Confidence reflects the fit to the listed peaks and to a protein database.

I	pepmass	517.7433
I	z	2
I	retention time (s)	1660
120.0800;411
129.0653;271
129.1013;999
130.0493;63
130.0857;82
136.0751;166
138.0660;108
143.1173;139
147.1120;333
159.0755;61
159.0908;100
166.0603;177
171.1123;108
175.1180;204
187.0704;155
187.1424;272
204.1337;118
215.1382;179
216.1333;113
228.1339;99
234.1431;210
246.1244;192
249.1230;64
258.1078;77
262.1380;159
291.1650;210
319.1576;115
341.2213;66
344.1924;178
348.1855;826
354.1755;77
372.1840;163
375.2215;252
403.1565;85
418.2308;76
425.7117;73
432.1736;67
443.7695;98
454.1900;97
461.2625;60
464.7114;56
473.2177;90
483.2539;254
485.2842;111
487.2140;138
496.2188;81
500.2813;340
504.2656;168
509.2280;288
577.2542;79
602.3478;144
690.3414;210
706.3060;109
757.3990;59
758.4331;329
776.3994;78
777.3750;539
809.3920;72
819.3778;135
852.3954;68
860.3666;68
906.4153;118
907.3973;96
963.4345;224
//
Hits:
1. AGESWELDK	very high
Mods: none
Monoisotopic mass: 1033.4716 Da
Error: +0.4 ppm
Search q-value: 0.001
Source protein: DNA polymerase V (CELE_K04C2.2, Q21210)
Location: 76-84
Species: Caenorhabditis elegans
Residues whose order the peaks leave open: none
Peak assignments: y1 147.11; y2 262.14; y3 375.22; y4 504.27; y5 690.34; y6 777.38; y7 906.42; y8 963.43; b2 129.07; b3 258.11; y1-H2O 129.10; y1-NH3 130.09; y8-H2O++ 473.22; precursor-NH3++ 509.23; internal-ESW 403.16; imm(W) 159.09

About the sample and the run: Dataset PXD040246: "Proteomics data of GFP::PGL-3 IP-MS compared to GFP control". The sample originates from Caenorhabditis elegans. Digestion protease: trypsin. MS instrument: Orbitrap Exploris 480 | fragmentation: HCD.